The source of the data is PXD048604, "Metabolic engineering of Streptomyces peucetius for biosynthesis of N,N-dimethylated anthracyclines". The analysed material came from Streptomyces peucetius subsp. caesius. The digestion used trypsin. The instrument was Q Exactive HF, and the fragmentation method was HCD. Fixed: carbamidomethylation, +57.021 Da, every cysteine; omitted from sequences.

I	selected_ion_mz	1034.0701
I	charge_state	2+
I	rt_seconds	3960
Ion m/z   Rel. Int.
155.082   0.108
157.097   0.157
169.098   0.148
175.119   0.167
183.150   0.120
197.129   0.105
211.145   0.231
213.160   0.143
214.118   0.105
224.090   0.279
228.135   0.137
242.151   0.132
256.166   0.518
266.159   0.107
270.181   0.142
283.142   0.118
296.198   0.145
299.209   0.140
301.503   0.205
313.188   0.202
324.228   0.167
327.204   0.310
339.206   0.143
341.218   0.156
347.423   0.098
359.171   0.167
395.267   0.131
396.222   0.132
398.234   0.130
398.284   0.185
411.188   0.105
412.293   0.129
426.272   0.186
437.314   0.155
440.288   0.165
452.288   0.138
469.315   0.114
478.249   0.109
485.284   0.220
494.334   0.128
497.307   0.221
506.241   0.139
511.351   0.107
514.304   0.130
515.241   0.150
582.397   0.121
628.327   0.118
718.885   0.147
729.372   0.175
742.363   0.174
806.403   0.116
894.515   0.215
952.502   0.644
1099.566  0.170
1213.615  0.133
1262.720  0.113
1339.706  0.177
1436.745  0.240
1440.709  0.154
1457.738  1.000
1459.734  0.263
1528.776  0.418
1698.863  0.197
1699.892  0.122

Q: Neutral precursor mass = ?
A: 2066.126 Da [(m/z − 1.00728) × 2].

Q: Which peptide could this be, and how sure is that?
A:
  GVVLGIAPFNFPLNLCAHK, probability 99%

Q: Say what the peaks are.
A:
b2: 157.10
int. GIA: 242.15
b3: 256.17
y2-H2O: 266.16
int. VLG: 270.18
int. LNL: 341.22
int. PFN: 359.17
b5: 426.27
int. PFNF: 506.24
y4: 515.24
y5: 628.33
y12^2+: 729.37
y6: 742.36
y8: 952.50
y9: 1099.57
y10: 1213.62
y12-NH3: 1440.71
y12: 1457.74
y13: 1528.78